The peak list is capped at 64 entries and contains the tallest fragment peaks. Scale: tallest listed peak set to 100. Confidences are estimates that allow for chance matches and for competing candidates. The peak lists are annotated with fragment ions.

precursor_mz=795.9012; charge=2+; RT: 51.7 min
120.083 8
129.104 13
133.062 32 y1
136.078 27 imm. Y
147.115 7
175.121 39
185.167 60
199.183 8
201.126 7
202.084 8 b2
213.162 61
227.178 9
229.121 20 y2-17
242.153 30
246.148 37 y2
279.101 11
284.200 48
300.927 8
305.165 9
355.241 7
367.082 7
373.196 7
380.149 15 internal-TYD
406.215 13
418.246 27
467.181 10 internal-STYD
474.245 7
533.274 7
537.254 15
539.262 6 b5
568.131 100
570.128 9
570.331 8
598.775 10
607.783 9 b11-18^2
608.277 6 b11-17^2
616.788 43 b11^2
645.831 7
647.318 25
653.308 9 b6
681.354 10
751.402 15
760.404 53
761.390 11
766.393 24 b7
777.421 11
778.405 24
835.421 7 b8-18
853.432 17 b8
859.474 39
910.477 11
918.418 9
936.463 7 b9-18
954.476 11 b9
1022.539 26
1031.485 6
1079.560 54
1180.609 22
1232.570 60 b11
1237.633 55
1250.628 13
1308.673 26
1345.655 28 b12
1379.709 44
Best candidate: NSLSHNLSTYDLLN 0.99
Calculated mass: 1589.7686 Da; Precursor error: +12.1 ppm; Matched intensity: 27%; Source protein: Aldehyde-alcohol dehydrogenase (adhE, A0AB35G039); Residues: 451-464; Taxon: Leuconostoc gelidum

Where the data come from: The sample: material: bacterial cells; medium: meat simulation medium; time: exponential growth phase. Protein digestion was performed with trypsin. The instrument was Q Exactive HF-X, and the fragmentation method was HCD.